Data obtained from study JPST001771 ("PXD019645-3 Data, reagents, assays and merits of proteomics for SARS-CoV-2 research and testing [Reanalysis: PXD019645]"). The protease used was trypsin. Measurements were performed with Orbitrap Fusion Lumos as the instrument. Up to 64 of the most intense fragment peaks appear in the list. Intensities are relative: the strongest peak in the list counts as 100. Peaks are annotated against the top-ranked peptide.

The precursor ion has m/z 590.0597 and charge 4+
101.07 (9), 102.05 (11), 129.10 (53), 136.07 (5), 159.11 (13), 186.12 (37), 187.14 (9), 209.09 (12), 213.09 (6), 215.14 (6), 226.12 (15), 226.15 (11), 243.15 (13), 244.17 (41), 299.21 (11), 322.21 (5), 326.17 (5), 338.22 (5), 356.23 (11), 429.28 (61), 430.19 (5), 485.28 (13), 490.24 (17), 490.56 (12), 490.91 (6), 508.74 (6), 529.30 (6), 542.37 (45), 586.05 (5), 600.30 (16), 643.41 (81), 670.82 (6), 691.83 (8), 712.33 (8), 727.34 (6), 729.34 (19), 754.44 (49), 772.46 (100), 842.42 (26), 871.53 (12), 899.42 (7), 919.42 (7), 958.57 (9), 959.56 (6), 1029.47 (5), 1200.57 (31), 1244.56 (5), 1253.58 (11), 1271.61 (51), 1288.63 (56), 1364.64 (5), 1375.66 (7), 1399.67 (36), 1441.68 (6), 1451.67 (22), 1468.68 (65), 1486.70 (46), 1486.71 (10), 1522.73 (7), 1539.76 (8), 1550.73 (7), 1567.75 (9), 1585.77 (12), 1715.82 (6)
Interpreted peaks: 244.17: y2+ | 429.28: y4+ | 542.37: y5+ | 643.41: y6+ | 322.21: y6++ | 215.14: y6+++ | 772.46: y7+ | 871.53: y8+ | 958.57: y9+ | 243.15: b2+ | 356.23: b3+ | 485.28: b4+ | 600.30: b5+ | 729.34: b6+ | 842.42: b7+ | 1200.57: b10+ | 1271.61: b11+ | 1399.67: b12+ | 1486.70: b13+ | 1585.77: b14+ | 129.10: y1-H2O+ | 226.15: y2-H2O+ | 754.44: y7-H2O+ | 226.12: b2-NH3+ | 338.22: b3-H2O+ | 691.83: b12-NH3++ | 1468.68: b13-H2O+ | 1567.75: b14-H2O+ | 899.42: b16-H2O++ | 186.12: int(GK) | 299.21: int(LGK) | 430.19: int(KDDA) | 101.07: imm(Q) | 102.05: imm(E)
Suggested sequence: NKLEDELKDDAQSVETLGKPK (very high)
Theoretical neutral mass: 2356.2122 Da
Precursor mass error: -1.1 ppm
Bond coverage: 15 of 20
Order not shown by the fragments: N1-K2, K8-D10, G18-K19, P20-K21